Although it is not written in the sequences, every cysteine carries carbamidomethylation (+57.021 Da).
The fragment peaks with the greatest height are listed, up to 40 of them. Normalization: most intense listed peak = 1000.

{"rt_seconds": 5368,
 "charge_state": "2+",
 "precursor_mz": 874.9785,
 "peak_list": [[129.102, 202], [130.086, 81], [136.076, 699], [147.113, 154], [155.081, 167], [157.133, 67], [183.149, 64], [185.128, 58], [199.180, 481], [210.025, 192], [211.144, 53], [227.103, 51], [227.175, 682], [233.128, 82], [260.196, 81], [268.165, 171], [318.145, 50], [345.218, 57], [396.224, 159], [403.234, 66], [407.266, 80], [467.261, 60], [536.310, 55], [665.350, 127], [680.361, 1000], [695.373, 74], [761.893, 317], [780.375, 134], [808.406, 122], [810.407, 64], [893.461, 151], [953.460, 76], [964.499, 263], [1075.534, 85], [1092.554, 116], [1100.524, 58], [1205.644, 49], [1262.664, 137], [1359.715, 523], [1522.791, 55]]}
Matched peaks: [(147.113, "y1"), (260.196, "y2"), (407.266, "y3"), (536.310, "y4"), (665.350, "y5"), (780.375, "y6"), (893.461, "y7"), (964.499, "y8"), (1092.554, "y9"), (1205.644, "y10"), (1262.664, "y11"), (1359.715, "y12"), (680.361, "y12²⁺"), (1522.791, "y13"), (761.893, "y13²⁺"), (227.175, "b2"), (129.102, "y1-H2O"), (130.086, "y1-NH3"), (1075.534, "y9-NH3"), (199.180, "a2"), (155.081, "PG internal"), (157.133, "AL-CO internal"), (185.128, "AL internal"), (268.165, "PGL internal"), (318.145, "YPG internal"), (396.224, "PGLQ internal"), (467.261, "PGLQA internal"), (136.076, "imm(Y)")]
Ranked matches: {"LLYPGLQALDEEFLK": "near certain"}
Precursor error: +1.6 ppm; Share of listed intensity explained: 87%; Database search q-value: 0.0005; Organism: Porites lobata; Measured neutral mass: 1747.942 Da; Residues whose order the peaks leave open: none

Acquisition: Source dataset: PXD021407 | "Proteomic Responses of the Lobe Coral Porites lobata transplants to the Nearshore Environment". Organism: Porites lobata. The sample: material: coral fragment; extract: host S9 post-mitochondrial protein fraction, tryptic digest. Enzymatic digestion was performed using trypsin. Which instrument and fragmentation? Q Exactive and HCD.